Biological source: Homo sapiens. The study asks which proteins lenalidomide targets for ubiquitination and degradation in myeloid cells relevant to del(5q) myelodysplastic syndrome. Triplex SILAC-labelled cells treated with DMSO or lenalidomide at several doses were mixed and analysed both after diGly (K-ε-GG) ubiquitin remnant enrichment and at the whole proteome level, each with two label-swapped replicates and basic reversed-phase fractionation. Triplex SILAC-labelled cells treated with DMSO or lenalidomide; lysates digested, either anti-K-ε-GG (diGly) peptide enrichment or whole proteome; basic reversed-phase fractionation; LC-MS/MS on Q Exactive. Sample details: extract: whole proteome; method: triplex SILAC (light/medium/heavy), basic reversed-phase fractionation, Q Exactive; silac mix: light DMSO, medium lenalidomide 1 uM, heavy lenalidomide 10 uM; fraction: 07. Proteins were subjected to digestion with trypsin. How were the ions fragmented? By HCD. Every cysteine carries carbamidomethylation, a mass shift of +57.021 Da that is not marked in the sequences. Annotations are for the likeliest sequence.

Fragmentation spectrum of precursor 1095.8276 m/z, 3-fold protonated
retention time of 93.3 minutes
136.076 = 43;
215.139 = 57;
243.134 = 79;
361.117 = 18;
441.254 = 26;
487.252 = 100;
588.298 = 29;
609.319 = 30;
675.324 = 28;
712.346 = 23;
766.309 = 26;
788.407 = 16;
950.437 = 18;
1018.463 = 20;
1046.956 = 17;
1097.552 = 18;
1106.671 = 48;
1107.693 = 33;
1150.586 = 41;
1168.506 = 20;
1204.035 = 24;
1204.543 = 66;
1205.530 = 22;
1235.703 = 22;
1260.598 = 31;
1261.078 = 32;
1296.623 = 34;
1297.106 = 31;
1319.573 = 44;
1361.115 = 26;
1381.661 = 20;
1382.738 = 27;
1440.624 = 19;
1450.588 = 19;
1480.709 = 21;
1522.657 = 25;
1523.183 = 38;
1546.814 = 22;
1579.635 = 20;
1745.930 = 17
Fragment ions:
| m/z | ion |
|---|---|
| 487.252 | y4 |
| 588.298 | y5 +T |
| 675.324 | y6 +S |
| 788.407 | y7 +L |
| 1018.463 | y9 +DD |
| 1319.573 | y12 +GDE |
| 1450.588 | y13 +M |
| 1579.635 | y14 +E |
| 1168.506 | y21^2 |
| 1204.035 | y22^2 +A |
| 1260.598 | y23^2 +L |
| 1440.624 | y26^2 +CEA |
| 243.134 | b2 +LE |
| 766.309 | b6 |
| 950.437 | b8 +LA |
| 215.139 | a2 |
| 361.117 | CEA internal |
| 136.076 | imm Y |
| 1204.543 | y22^2+i |
Top candidate: LEYCEALAMLREAGVEMGDEDDLSTPNEK
How sure: very likely
Modified residues: only the fixed ones
Precursor mass error: +2.6 ppm
Intensity explained: 54%
Cleavages seen: 13 of 28
Neutral mass: 3284.461 Da
Order not fixed by the main ion series: L1-E2, C4-A6, M9-V15, G18-E20, P26-K29